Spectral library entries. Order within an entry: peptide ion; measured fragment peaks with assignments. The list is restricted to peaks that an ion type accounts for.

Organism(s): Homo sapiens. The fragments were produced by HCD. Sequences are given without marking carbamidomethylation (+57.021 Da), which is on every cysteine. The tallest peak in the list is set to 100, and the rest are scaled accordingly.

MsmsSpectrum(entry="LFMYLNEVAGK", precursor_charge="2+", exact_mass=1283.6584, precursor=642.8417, moz=[120.082, 129.103, 136.077, 147.114, 204.136, 228.136, 233.167, 244.094, 249.162, 251.124, 261.162, 267.118, 275.173, 277.157, 279.118, 295.113, 343.165, 357.178, 374.244, 391.201, 392.203, 408.201, 503.289, 520.244, 600.301, 617.331, 730.415, 893.481, 1024.522, 1171.601], h=[69.0, 8.4, 26.0, 6.4, 8.5, 2.6, 100.0, 6.2, 8.7, 8.4, 73.7, 13.9, 22.5, 4.6, 5.6, 7.7, 9.4, 6.3, 16.7, 5.0, 9.3, 2.8, 8.0, 7.8, 4.6, 26.0, 41.2, 64.1, 70.0, 9.1], assignment=["immonium F", "y1-H2O", "immonium Y", "y1", "y2", "int(LN)", "a2", "int(NE)", "int(YL-CO)", "int(FM-CO)", "b2", "int(MY-CO)", "y3", "int(YL)", "int(FM)", "int(MY)", "int(NEV)", "int(LNE)", "y4", "int(YLN)", "b3", "int(MYL)", "y5", "int(YLNE)", "y6-NH3", "y6", "y7", "y8", "y9", "y10"])
Confidence: 99%

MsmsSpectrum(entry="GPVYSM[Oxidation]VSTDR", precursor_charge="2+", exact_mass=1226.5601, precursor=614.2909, moz=[127.088, 136.077, 155.083, 169.135, 175.121, 197.131, 226.157, 236.143, 251.103, 254.151, 389.221, 391.198, 417.213, 478.229, 504.252, 577.301, 605.282, 660.336, 724.338, 747.368, 811.366, 910.432, 974.432, 1009.499, 1073.498], h=[41.3, 10.0, 95.6, 10.7, 22.3, 3.0, 34.7, 3.8, 2.6, 52.4, 19.3, 4.0, 3.9, 27.3, 2.7, 28.4, 4.0, 11.8, 15.9, 56.8, 79.0, 61.7, 100.0, 17.6, 22.8], assignment=["a2", "immonium Y", "b2", "int(PV-CO)", "y1", "int(PV)", "a3", "b3-H2O", "int(YS)", "b3", "a4", "y3", "b4", "y4", "b5", "y5", "p-H2O²⁺", "y6-CH4SO", "y6", "y7-CH4SO", "y7", "y8-CH4SO", "y8", "y9-CH4SO", "y9"])
Confidence: 99%

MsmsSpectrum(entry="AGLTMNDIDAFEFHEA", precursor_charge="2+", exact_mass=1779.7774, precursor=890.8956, moz=[197.129, 205.100, 215.139, 233.095, 242.150, 254.151, 272.160, 285.135, 325.187, 343.198, 356.156, 503.223, 632.270, 761.330, 779.338, 850.375, 965.398, 1078.488, 1193.509, 1290.520, 1307.552, 1438.601, 1539.660], h=[19.4, 19.3, 28.8, 20.1, 47.8, 13.9, 17.2, 13.6, 52.1, 63.2, 91.3, 54.6, 26.4, 13.9, 49.2, 63.3, 100.0, 28.0, 24.5, 15.8, 72.6, 25.4, 19.7], assignment=["int(LT-H2O)", "int(TM-CO)", "int(LT)", "int(TM)", "b3", "int(GLT-H2O)", "int(GLT)", "int(FH)", "b4-H2O", "b4", "y3", "y4", "y5", "y6-H2O", "y6", "y7", "y8", "y9", "y10", "y11-NH3", "y11", "y12", "y13"])
Confidence: 99%